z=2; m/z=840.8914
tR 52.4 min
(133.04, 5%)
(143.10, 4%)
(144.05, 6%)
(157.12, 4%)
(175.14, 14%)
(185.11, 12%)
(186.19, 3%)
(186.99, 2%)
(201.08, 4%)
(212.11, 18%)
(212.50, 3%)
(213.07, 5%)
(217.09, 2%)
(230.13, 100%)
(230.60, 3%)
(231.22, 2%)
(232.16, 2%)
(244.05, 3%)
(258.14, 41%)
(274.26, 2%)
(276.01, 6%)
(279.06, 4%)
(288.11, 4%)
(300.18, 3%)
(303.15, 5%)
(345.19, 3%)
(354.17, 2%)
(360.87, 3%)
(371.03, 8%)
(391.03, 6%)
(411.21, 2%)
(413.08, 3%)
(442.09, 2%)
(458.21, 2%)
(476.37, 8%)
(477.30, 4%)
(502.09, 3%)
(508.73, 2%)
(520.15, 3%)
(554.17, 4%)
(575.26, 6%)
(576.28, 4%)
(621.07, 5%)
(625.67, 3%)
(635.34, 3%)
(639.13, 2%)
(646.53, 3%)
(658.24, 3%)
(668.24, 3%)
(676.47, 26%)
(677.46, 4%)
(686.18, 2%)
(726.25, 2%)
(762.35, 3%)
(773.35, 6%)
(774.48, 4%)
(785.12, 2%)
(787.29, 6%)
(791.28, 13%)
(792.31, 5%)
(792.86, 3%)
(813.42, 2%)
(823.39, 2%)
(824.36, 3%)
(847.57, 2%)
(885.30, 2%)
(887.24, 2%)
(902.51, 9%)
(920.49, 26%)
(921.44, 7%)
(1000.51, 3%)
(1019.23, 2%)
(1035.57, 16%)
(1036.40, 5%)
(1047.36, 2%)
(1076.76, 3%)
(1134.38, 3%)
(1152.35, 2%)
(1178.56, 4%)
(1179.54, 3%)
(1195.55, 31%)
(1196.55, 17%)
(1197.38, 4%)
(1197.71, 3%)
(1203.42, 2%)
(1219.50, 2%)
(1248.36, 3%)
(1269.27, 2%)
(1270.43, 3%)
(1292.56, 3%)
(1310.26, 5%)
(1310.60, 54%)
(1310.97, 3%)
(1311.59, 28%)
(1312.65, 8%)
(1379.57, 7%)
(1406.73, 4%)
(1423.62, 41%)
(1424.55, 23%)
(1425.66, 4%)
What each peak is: 175.14 is y1, 476.37 is y4, 676.47 is y6, 791.28 is y7, 920.49 is y8, 1035.57 is y9, 1195.55 is y10, 1310.60 is y11, 1423.62 is y12, 258.14 is b2, 157.12 is y1-H2O, 773.35 is y7-H2O, 902.51 is y8-H2O, 1178.56 is y10-NH3, 1406.73 is y12-NH3, 230.13 is a2, 677.46 is y6 iso1, 792.31 is y7 iso1, 921.44 is y8 iso1, 1036.40 is y9 iso1, 1179.54 is y10-NH3 iso1, 1196.55 is y10 iso1, 1424.55 is y12 iso1
Suggested sequence: [Carbamidomethyl]-SLLDC[Carbamidomethyl]DEDTVSTIR
Reliability: tentative, 60%
Alternative assignments: something unlisted, tentative, 40%
Observed mass: 1679.768 Da

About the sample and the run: Digestion enzyme: trypsin. Fragmentation used: HCD. MS2 resolution: low (0.5 m/z tolerance).